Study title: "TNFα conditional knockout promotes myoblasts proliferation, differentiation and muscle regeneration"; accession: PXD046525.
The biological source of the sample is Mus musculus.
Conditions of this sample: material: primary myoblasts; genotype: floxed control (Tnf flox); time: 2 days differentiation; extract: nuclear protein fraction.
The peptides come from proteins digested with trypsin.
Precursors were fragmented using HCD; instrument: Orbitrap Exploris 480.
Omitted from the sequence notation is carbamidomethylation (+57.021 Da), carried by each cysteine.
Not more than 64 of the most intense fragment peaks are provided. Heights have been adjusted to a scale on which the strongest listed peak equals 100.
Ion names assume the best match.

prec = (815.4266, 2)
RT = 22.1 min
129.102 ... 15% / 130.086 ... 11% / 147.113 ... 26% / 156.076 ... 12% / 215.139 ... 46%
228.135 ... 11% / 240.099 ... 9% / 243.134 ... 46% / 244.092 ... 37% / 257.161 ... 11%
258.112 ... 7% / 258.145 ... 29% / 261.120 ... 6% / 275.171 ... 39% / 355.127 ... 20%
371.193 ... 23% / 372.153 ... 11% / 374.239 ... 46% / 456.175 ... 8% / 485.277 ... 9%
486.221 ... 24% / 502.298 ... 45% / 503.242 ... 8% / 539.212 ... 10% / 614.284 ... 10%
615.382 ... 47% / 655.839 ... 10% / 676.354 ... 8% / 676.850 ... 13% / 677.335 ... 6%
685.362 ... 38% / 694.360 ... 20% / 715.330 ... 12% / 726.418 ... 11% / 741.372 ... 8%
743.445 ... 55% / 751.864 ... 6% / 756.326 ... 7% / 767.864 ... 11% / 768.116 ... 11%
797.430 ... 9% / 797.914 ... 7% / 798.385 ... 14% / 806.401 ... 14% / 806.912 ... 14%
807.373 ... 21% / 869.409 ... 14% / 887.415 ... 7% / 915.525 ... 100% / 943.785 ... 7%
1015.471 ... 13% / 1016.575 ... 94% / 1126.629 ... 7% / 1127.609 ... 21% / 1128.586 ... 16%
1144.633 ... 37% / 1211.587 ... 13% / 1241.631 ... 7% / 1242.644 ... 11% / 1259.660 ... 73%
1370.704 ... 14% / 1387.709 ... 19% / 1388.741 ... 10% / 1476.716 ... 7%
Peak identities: 147.113 = y1 +K, 275.171 = y2 +Q, 374.239 = y3 +V, 502.298 = y4 +Q, 615.382 = y5 +L, 743.445 = y6 +Q, 915.525 = y8 +TA, 1016.575 = y9 +T, 1144.633 = y10 +Q, 1259.660 = y11 +D, 1387.709 = y12 +Q, 694.360 = y12++, 243.134 = b2 +LE, 371.193 = b3 +Q, 486.221 = b4 +D, 614.284 = b5 +Q, 715.330 = b6 +T, 887.415 = b8 +TA, 1015.471 = b9 +Q, 129.102 = y1-H2O, 130.086 = y1-NH3, 257.161 = y2-H2O, 258.145 = y2-NH3, 485.277 = y4-NH3, 726.418 = y6-NH3, 1126.629 = y10-H2O, 1127.609 = y10-NH3, 1242.644 = y11-NH3, 1370.704 = y12-NH3, 685.362 = y12-H2O++, 869.409 = b8-H2O, 215.139 = a2, 806.912 = prec-NH3++, 228.135 = int QV, 244.092 = int QD, 372.153 = int QDQ
Ranked matches:
* LEQDQTTAQLQVQK (99%)
Modifications: none
Calculated monoisotopic mass: 1628.8370 Da
Bonds covered: 11 of 13
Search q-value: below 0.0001
Taxon: Mus musculus
Residues whose order the peaks leave open: L1-E2, T7-A8